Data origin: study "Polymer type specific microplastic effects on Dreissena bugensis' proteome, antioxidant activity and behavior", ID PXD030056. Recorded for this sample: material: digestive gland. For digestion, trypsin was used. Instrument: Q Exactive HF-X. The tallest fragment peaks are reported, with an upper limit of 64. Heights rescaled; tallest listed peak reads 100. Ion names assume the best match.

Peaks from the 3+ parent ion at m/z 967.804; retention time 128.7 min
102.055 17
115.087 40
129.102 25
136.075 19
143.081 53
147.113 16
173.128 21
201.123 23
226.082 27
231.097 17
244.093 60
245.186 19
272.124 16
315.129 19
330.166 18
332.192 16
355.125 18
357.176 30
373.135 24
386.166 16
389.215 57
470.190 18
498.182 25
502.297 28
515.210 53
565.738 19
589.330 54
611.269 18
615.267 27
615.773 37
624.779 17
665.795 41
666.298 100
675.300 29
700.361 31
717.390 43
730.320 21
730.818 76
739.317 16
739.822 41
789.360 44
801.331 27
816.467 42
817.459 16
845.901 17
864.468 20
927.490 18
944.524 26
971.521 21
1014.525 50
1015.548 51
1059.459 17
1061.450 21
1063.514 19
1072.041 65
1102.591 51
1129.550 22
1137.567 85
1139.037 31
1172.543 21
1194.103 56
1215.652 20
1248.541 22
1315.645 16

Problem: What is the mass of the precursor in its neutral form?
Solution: 2900.390 Da; that is (m/z − 1.00728) times 3.

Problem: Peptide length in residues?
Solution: It contains 27 residues.

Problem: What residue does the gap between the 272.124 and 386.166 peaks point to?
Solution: The separation is 114.042, consistent with asparagine (N) at residue mass 114.043.

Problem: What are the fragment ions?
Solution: 102.055 imm(E), 115.087 a2, 129.102 y1-H2O, 143.081 b2, 147.113 y1, 173.128 internal-LS-CO, 201.123 internal-LS, 226.082 internal-EN-H2O, 244.093 internal-EN, 272.124 b3, 315.129 internal-AEN, 330.166 internal-ELS, 332.192 y3, 355.125 internal-ENE-H2O, 357.176 internal-NEL, 373.135 internal-ENE, 386.166 b4, 389.215 y4, 498.182 b5-NH3, 502.297 y5, 515.210 b5, 589.330 y6, 611.269 b6-NH3, 665.795 b12++, 700.361 y7-NH3, 717.390 y7, 816.467 y8, 864.468 y16++, 927.490 y9-NH3, 944.524 y9, 1014.525 y19++, 1015.548 y10, 1063.514 y20-NH3++, 1072.041 y20++, 1102.591 y11, 1137.567 y21++, 1194.103 y22++, 1315.645 y24++

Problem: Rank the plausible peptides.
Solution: AAENELMDANDRLNELSAQVQSLGGQK, probability 99%

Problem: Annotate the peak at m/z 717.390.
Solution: At m/z 717.390: y7, corresponding to the last 7 residues (QSLGGQK), charge 1+.

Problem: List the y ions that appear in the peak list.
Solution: y1, y3, y4, y5, y6, y7, y8, y9, y10, y11, y16, y19, y20, y21, y22 and y24.